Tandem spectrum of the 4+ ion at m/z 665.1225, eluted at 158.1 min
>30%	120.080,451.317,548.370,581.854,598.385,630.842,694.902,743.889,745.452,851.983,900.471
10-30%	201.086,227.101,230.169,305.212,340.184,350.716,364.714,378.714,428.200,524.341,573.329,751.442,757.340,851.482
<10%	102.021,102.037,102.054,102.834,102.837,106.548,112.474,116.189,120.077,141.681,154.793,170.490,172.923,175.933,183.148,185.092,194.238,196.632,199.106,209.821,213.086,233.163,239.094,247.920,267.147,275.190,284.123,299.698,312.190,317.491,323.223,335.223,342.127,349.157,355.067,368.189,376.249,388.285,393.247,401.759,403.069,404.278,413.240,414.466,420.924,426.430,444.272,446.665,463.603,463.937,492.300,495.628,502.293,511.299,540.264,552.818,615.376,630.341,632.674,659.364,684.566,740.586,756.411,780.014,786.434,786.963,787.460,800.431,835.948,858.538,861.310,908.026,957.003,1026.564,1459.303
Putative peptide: (tmtpro)-AGS(ph)LK(tmtpro)DPEIAELFFK(tmtpro) - fairly high
PTMs: a TMTpro tag on the N-terminus, phosphorylation on S3, a TMTpro tag on K5 and a TMTpro tag on K15; Chemical formula: C102[13C]21H197N20[15N]6O35P; Calculated mass: 2656.4699 Da; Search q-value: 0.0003; Precursor neutral mass: 2656.461 Da; Order taken from the database: G2-K5, P7-E8
Interpreted peaks:
mz,ion
102.054,imm. E
120.080,imm. F
185.092,int(DP-CO)
199.106,int(PE-CO)
201.086,int(AE)
213.086,int(DP)
227.101,int(PE)
299.698,y2^2+
305.212,tag ion
340.184,int(PEI)
342.127,int(DPE)
364.714,y3-NH3^2+
376.249,b1
451.317,y1
502.293,b3-H3PO4
524.341,b5-H3PO4^2+
540.264,int(PEIAE)
573.329,b5^2+
581.854,b6-H3PO4^2+
598.385,y2
615.376,b4-H3PO4
630.842,b6^2+
694.902,b8-H3PO4^2+
743.889,b8^2+
745.452,y3
751.442,b9-H3PO4^2+
786.963,b10-H3PO4^2+
787.460,b10-H3PO4^2+ iso1
800.431,b9^2+
835.948,b10^2+
851.482,b11-H3PO4^2+
851.983,b11-H3PO4^2+ iso1
858.538,y4
900.471,b11^2+
908.026,b12-H3PO4^2+

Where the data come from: Recorded for this sample: fraction: 6. Digest: trypsin. Fragmented by HCD.